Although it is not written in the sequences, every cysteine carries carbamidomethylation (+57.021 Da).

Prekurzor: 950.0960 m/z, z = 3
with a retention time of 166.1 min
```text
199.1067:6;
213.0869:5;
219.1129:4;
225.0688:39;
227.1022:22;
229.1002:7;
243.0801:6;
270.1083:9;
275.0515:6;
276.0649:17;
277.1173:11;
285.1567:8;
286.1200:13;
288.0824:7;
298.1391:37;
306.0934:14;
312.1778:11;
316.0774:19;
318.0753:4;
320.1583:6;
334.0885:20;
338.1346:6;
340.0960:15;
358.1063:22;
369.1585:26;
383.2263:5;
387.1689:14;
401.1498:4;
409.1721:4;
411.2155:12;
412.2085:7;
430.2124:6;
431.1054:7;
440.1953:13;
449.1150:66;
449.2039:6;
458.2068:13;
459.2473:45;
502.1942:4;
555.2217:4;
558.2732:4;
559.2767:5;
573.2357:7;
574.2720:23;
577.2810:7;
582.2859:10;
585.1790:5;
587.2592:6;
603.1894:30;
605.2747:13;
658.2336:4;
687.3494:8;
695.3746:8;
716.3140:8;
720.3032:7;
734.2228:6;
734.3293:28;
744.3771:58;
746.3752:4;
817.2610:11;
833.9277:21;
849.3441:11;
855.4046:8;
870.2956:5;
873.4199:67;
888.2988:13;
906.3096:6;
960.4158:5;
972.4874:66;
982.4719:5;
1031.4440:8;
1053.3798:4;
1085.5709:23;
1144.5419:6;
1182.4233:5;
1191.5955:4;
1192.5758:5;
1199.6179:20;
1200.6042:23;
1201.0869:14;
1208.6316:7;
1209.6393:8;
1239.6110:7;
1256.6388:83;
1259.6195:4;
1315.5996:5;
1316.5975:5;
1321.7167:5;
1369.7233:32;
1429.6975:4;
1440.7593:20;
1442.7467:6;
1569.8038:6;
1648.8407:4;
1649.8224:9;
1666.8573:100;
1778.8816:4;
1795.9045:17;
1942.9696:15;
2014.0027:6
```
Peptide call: [Acetyl]-MCDPGMTAFEPEALGNLVEGLDFHR (0.75)
Labelled peaks:
199.11	EP-CO internal
213.09	DP internal
219.11	AF internal
227.10	EP internal
270.11	DPG internal
276.06	CD internal
277.12	FE internal
285.16	LGN internal
286.12	PGM internal
298.14	PEA internal
306.09	a2
312.18	y2
316.08	b2-H2O
320.16	TAF internal
334.09	b2
387.17	PGMT internal
401.15	DPGM internal
431.11	b3-H2O
449.12	b3
449.20	TAFE internal
458.21	PGMTA internal
459.25	y3
574.27	y4
582.29	PEALGN internal
585.18	b5-H2O
603.19	b5
605.27	PGMTAF internal
687.35	y5
734.22	b6
744.38	y6
817.26	b7-H2O
833.93	y15^2+
855.40	y7-H2O
873.42	y7
888.30	b8-H2O
906.31	b8
972.49	y8
1053.38	b9
1085.57	y9
1182.42	b10
1199.62	y10
1239.61	y11-NH3
1256.64	y11
1369.72	y12
1440.76	y13
1569.80	y14
1648.84	y15-H2O
1649.82	y15-NH3
1666.86	y15
1778.88	y16-NH3
1795.90	y16
1942.97	y17
2014.00	y18

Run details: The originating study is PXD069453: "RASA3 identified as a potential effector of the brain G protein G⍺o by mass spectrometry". Sample organism: Mus musculus. The sample: material: whole brain lysate immunoprecipitate; treatment: anti-Gαo IP, GDP; dose: 100 µM nucleotide; extract: gel plug in-gel tryptic digest. Proteins were cut into peptides with trypsin. Tandem mass spectra were obtained on Q Exactive Plus.